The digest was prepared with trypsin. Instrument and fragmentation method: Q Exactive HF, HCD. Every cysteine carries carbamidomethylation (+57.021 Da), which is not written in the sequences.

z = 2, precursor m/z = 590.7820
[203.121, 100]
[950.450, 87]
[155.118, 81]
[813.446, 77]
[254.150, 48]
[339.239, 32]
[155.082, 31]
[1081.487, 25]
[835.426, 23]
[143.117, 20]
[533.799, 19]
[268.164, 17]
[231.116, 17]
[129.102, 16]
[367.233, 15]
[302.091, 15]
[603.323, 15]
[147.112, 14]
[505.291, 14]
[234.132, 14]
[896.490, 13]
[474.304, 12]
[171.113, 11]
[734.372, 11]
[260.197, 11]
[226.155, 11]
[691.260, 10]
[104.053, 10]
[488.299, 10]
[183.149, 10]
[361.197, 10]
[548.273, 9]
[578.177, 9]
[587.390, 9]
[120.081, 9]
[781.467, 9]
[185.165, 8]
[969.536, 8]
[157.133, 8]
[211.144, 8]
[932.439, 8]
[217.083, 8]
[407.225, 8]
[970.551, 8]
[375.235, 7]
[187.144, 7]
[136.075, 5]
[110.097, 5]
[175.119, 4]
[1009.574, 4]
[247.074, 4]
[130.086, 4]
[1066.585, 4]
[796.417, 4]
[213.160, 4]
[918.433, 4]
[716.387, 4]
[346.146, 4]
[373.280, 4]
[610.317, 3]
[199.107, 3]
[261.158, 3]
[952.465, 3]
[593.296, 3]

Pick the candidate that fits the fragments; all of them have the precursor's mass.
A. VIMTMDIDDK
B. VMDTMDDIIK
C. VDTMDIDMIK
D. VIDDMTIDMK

B fits best. Matched fragment ions of the b and y series: 3 for A, 11 for B, 4 for C and 3 for D.

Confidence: very high
Matched peaks:
ion	m/z
a2	203.121
y8	950.450
y9	1081.487
y7	835.426
b2	231.116
y1-H2O	129.102
y5	603.323
y1	147.112
y6	734.372
y2	260.197
M immonium	104.053
y4	488.299
y8-H2O	932.439
y1-NH3	130.086
b3	346.146
y3	373.280